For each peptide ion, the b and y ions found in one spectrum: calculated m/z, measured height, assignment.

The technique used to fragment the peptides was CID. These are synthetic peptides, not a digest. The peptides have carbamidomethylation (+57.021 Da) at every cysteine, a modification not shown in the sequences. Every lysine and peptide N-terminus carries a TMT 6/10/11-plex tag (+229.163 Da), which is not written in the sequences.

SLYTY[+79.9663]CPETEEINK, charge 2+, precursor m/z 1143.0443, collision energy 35
317.202	2	b1
376.276	36	y1
430.286	52	b2
490.319	33	y2
546.293	4	y7++
593.350	56	b3
594.819	18	y8++
603.403	40	y3
674.834	7	y9++
694.397	20	b4
732.445	44	y4
796.349	1	y10++
846.873	2	y11++
861.488	20	y5
937.427	30	b5
962.536	63	y6
984.947	7	y13++
1091.578	9	y7
1097.458	61	b6
1188.631	100	y8
1194.510	2	b7
1323.553	37	b8
1348.662	64	y9
1424.601	1	b9
1553.643	13	b10
1591.691	22	y10
1682.686	16	b11
1692.739	36	y11
1795.770	21	b12
1855.802	29	y12
1909.813	8	b13
1968.886	4	y13

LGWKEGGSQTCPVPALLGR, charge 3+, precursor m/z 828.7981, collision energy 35
313.703	3	y6++
343.254	23	b1
345.224	6	y3
400.276	8	b2
458.309	15	y4
472.310	28	b4++
491.779	3	y9++
529.346	8	y5
536.831	43	b5++
542.303	2	y10++
565.342	13	b6++
586.355	11	b3
593.853	23	b7++
606.332	2	y11++
626.398	100	y6
637.369	36	b8++
649.848	3	y12++
678.359	5	y13++
701.398	51	b9++
706.869	3	y14++
725.467	7	y7
751.922	49	b10++
771.391	4	y15++
822.520	84	y8
831.937	9	b11++
880.464	14	b12++
929.998	61	b13++
943.613	5	b4
950.020	20	y16++
978.524	4	b14++
982.550	40	y9
1014.043	27	b15++
1043.059	17	y17++
1070.585	25	b16++
1071.570	85	y18++
1072.656	43	b5
1083.598	30	y10
1127.127	4	b17++
1129.677	9	b6
1155.638	48	b18++
1186.698	5	b7
1211.656	9	y11
1273.730	6	b8
1298.688	7	y12
1355.710	5	y13
1401.789	5	b9
1412.731	17	y14
1502.837	5	b10
1541.774	6	y15
1662.867	2	b11
1858.989	1	b13

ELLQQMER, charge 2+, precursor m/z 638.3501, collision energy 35
304.162	7	y2
359.213	69	b1
402.705	1	y6++
435.202	11	y3
472.297	68	b2
563.261	22	y4
585.381	99	b3
691.319	38	y5
713.440	71	b4
804.403	53	y6
841.498	86	b5
917.487	88	y7
972.539	50	b6
1101.581	100	b7

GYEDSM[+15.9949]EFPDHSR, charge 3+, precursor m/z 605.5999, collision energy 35
175.119	3	y1
200.109	7	y3++
262.151	14	y2
306.148	45	y5++
379.683	45	y6++
399.210	90	y3
444.204	7	y7++
450.255	10	b2
514.237	28	y4
517.722	17	y8++
561.238	97	y9++
579.298	34	b3
611.290	93	y5
694.325	100	b4
758.358	55	y6
764.804	14	y12++
777.324	21	b11++
781.357	45	b5
820.840	10	b12++
887.401	31	y7
928.392	21	b6
1057.435	69	b7
1204.503	17	b8

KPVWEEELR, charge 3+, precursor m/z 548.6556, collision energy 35
175.119	5	y1
288.203	50	y2
294.218	19	b1++
342.744	1	b2++
392.278	9	b3++
417.246	5	y3
485.318	9	b4++
529.269	5	y8++
587.428	11	b1
614.361	26	b6++
675.331	4	y5
678.882	100	b7++
735.424	15	b8++
861.410	7	y6
1057.531	14	y8

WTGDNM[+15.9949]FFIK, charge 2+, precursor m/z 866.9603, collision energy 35
376.276	33	y1
416.250	17	b1
489.360	17	y2
689.346	100	b4
1044.575	50	y6
1357.645	17	b9

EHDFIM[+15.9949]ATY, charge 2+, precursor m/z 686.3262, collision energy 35
283.129	3	y2
379.687	6	b4++
436.229	10	b5++
496.272	4	b2
501.201	9	y4
509.747	85	b6++
545.265	76	b7++
595.789	100	b8++
611.299	12	b3
614.285	3	y5
758.367	10	b4
761.354	3	y6
871.451	32	b5
1018.487	10	b6
1089.524	5	b7

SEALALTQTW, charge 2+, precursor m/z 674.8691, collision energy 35
205.097	4	y1
306.145	30	y2
434.203	9	y3
446.245	4	b2
517.282	23	b3
535.251	46	y4
630.366	29	b4
648.335	23	y5
701.403	30	b5
719.372	16	y6
814.487	100	b6
832.456	7	y7
903.493	4	y8
915.535	27	b7
1043.593	37	b8
1144.641	9	b9

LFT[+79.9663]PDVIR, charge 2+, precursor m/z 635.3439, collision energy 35
288.203	3	y2
343.254	5	b1
387.271	22	y3
490.323	4	b2
502.298	1	y4
599.351	100	y5
671.337	3	b3
780.365	1	y6
883.416	12	b5
927.434	4	y7
982.485	3	b6
1095.569	4	b7

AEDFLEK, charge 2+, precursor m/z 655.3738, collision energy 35
301.207	8	b1
376.276	27	y1
430.250	16	b2
505.318	15	y2
545.277	100	b3
618.402	13	y3
692.345	13	b4
765.471	90	y4
805.429	14	b5
880.498	19	y5
934.472	27	b6
1009.540	13	y6